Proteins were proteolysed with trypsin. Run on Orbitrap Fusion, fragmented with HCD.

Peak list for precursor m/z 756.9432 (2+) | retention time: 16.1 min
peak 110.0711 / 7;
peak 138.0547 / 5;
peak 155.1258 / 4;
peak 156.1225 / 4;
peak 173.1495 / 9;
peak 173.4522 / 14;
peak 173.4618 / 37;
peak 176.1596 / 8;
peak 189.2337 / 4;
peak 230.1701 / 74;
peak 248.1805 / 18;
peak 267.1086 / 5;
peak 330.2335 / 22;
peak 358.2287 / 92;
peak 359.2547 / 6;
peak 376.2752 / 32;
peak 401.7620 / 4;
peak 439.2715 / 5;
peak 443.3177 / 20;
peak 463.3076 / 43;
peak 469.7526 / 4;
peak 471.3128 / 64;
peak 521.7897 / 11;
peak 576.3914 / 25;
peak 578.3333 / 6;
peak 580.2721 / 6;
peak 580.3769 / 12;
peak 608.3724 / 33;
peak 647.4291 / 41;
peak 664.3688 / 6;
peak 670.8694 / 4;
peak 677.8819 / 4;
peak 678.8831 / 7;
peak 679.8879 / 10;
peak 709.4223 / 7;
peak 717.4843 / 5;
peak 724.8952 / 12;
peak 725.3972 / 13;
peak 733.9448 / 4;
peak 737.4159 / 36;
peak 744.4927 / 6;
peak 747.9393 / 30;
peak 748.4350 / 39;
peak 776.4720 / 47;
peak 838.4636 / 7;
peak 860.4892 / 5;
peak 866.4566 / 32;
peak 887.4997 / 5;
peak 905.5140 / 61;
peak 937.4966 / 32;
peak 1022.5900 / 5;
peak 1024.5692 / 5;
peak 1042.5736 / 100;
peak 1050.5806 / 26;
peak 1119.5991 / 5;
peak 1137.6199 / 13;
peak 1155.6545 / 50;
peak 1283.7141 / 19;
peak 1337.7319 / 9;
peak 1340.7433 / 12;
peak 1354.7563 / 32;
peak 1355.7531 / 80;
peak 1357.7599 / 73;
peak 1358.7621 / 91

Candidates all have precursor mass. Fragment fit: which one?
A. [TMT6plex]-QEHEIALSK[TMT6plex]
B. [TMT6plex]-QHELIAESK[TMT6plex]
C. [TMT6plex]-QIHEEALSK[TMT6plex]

C. Matched fragment ions of the b and y series: 11 for A, 9 for B and 18 for C.

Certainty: 0.99
Assigned peaks: 1042.5736 -> y7, 358.2287 -> b1, 230.1701 -> cleaved tag, 471.3128 -> b2, 905.5140 -> y6, 1155.6545 -> y8, 776.4720 -> y5, 463.3076 -> y2, 647.4291 -> y4, 748.4350 -> prec-NH3++, 737.4159 -> b4, 608.3724 -> b3, 937.4966 -> b6, 866.4566 -> b5, 376.2752 -> y1, 747.9393 -> prec-H2O++, 1050.5806 -> b7, 576.3914 -> y3, 330.2335 -> a1, 443.3177 -> a2, 1137.6199 -> b8, 580.3769 -> a3, 521.7897 -> y7++, 110.0711 -> H immonium, 838.4636 -> a5, 709.4223 -> a4, 578.3333 -> y8++, 1022.5900 -> a7, 267.1086 -> int(HE), 887.4997 -> y6-H2O, 1119.5991 -> b8-H2O, 1024.5692 -> y7-H2O